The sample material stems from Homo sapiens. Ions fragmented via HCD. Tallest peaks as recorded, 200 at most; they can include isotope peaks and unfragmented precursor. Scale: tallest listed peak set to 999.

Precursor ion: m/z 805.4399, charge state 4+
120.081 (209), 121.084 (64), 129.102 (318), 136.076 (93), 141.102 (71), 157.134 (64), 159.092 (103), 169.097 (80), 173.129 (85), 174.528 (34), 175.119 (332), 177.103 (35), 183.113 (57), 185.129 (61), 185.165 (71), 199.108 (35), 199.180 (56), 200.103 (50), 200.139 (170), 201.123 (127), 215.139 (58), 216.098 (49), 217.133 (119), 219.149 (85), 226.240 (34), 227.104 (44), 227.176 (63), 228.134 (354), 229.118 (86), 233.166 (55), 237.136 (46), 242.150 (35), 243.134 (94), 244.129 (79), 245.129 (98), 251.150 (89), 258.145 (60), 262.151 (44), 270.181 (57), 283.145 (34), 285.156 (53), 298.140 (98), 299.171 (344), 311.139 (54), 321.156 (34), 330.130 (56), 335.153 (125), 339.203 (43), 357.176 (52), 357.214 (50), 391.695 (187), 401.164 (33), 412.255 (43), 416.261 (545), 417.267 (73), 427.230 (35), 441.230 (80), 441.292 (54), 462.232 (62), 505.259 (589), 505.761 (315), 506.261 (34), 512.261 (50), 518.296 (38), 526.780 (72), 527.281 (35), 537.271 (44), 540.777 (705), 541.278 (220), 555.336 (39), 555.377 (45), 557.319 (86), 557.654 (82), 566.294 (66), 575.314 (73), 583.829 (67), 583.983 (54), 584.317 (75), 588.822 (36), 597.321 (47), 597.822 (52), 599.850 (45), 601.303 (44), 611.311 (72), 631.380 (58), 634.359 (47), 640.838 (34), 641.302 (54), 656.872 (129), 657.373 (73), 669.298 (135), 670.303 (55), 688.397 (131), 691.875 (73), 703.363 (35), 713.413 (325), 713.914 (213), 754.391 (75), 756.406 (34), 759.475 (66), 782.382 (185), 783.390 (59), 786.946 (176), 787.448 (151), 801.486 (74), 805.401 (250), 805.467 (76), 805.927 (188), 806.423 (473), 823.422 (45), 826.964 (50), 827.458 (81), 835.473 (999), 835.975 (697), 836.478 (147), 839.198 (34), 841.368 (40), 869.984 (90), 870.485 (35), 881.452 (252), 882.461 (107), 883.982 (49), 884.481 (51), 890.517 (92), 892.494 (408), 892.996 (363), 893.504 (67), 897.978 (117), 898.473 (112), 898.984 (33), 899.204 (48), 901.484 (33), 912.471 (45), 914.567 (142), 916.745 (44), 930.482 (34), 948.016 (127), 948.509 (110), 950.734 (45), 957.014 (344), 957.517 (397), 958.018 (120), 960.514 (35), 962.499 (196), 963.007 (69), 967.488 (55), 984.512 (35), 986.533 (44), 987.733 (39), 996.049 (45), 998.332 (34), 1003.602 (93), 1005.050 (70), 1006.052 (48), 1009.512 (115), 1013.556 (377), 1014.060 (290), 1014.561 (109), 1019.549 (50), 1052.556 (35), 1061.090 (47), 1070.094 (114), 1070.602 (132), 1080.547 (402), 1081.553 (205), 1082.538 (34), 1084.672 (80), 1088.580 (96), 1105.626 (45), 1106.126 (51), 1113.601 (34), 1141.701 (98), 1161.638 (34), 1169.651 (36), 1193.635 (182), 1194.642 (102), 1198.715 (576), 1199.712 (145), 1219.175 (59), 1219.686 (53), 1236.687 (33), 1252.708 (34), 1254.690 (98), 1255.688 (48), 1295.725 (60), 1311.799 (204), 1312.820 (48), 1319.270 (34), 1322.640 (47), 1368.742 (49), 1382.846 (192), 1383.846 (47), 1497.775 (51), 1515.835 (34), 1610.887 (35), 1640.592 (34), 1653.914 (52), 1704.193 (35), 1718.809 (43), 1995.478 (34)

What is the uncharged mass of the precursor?
Using (m/z − 1.00728) × 4, the mass is 3217.730 Da.

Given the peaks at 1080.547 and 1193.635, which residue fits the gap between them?
For a gap of 113.088, the match is leucine or isoleucine (L/I), with residue mass 113.084.

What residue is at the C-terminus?
Arginine, symbol R.

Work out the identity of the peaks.
immonium F = 120.081, immonium Y = 136.076, a2 = 141.102, int. AI-CO = 157.134, b2 = 169.097, y1 = 175.119, int. AI = 185.129, int. II-CO = 199.180, int. QA = 200.103, int. VQ-CO = 200.139, int. EV-CO = 201.123, int. IE-CO = 215.139, int. PF-CO = 217.133, int. II = 227.176, int. VQ = 228.134, int. EV = 229.118, int. GAI = 242.150, int. IE = 243.134, int. PF = 245.129, int. HL = 251.150, int. LNG = 285.156, b3 = 298.140, int. VQA = 299.171, b6++ = 335.153, int. IEN = 357.176, b7++ = 391.695, int. LVQA = 412.255, y4 = 416.261, y4 iso1 = 417.267, b8++ = 441.230, b9++ = 505.259, b9++ iso1 = 505.761, b9++ iso2 = 506.261, b10++ = 540.777, b10++ iso1 = 541.278, y15+++ = 557.319, y15+++ iso1 = 557.654, b11++ = 597.321, b11++ iso1 = 597.822, y11++ = 599.850, a6 = 641.302, y12++ = 656.872, y12++ iso1 = 657.373, b6 = 669.298, b6 iso1 = 670.303, y13++ = 713.413, y13++ iso1 = 713.914, a7 = 754.391, b7 = 782.382, b7 iso1 = 783.390, y14++ = 786.946, y14++ iso1 = 787.448, y15-NH3++ = 826.964, y15++ = 835.473, y15++ iso1 = 835.975, y15++ iso2 = 836.478, b8 = 881.452, b8 iso1 = 882.461, y16-NH3++ = 883.982, y16-NH3++ iso1 = 884.481, y16++ = 892.494, y16++ iso1 = 892.996, y16++ iso2 = 893.504, y17-H2O++ = 948.016, y17++ = 957.014, y17++ iso1 = 957.517, y17++ iso2 = 958.018, y18-NH3++ = 1005.050, b9 = 1009.512, y18++ = 1013.556, y18++ iso1 = 1014.060, y18++ iso2 = 1014.561, a10 = 1052.556, y19-H2O++ = 1061.090, y19++ = 1070.094, y19++ iso1 = 1070.602, b10 = 1080.547, b10 iso1 = 1081.553, y20++ = 1105.626, y20++ iso1 = 1106.126, y21++ = 1169.651, b11 = 1193.635, b11 iso1 = 1194.642, y22++ = 1219.175, y22++ iso1 = 1219.686

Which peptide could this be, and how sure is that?
PAEYAHLVQAIIENPFLNGEVIRLDGAIR [99%]

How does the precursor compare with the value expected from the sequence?
A theoretical m/z of 805.4385 puts the error at +1.8 ppm.

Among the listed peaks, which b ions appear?
b2, b3, b6, b7, b8, b9, b10 and b11.

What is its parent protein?
3-hydroxyacyl-CoA dehydrogenase type-2 (HSD17B10, Q99714), residues 230 to 258.

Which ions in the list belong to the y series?
y1, y4, y11, y12, y13, y14, y15, y16, y17, y18, y19, y20, y21 and y22.